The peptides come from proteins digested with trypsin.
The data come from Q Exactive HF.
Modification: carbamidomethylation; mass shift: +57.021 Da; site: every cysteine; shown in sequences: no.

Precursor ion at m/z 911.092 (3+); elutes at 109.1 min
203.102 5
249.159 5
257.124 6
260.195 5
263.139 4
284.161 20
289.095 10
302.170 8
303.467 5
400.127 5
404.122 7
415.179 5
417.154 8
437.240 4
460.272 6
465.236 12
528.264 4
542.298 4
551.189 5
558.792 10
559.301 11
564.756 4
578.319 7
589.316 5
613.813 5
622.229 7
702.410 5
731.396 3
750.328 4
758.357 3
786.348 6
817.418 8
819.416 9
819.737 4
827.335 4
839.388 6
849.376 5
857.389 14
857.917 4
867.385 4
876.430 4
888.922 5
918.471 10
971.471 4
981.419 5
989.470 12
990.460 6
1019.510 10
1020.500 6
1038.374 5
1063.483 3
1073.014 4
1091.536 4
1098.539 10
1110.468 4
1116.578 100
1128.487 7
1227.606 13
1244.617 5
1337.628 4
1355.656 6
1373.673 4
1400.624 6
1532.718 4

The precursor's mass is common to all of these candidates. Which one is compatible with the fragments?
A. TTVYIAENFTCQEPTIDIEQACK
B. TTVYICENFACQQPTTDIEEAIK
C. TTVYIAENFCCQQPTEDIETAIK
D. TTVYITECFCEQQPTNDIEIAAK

B
The number of matched b and y ions is 4 for A, 18 for B, 11 for C and 5 for D.

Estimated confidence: very strong
Identified fragments: {"203.102": "b2", "257.124": "internal-QQ", "260.195": "y2", "263.139": "internal-VY", "284.161": "b3-18", "289.095": "internal-CQ", "302.170": "b3", "404.122": "internal-CEN", "415.179": "internal-PTTD", "417.154": "internal-CQQ", "437.240": "a4", "460.272": "y4", "465.236": "b4", "528.264": "internal-PTTDI", "551.189": "internal-CENF", "558.792": "y10^2", "578.319": "b5", "589.316": "y5", "613.813": "y11-18^2", "702.410": "y6", "758.357": "y13-17^2", "817.418": "y7", "839.388": "a7", "849.376": "b7-18", "867.385": "b7", "918.471": "y8", "981.419": "b8", "1019.510": "y9", "1098.539": "y10-18", "1110.468": "b9-18", "1116.578": "y10", "1128.487": "b9", "1227.606": "y11-17", "1244.617": "y11", "1355.656": "y12-17", "1532.718": "y13"}